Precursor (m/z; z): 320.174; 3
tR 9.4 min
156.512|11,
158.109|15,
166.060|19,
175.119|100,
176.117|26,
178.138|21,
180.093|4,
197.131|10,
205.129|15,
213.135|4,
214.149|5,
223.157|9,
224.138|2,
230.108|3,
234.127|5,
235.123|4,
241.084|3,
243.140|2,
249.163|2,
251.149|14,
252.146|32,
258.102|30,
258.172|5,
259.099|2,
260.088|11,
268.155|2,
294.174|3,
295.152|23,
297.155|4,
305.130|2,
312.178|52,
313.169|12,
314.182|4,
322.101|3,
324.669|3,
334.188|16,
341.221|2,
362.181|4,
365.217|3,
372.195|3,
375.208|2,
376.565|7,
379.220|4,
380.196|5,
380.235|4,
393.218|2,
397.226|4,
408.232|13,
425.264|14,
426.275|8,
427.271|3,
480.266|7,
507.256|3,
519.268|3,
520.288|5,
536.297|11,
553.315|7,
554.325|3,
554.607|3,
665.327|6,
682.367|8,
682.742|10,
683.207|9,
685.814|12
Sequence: YLEQLHR (confidence 98%)
Bonds covered: 5 of 6
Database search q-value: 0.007
Measured neutral mass: 957.500 Da
Annotation: 175.119 y1, 213.135 y3++, 249.163 a2, 295.152 y2-NH3, 312.178 y2, 408.232 y3-NH3, 425.264 y3, 536.297 y4-NH3, 553.315 y4, 682.367 y5

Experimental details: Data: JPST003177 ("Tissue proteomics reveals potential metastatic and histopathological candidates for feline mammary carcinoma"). Enzyme used for proteolysis: trypsin.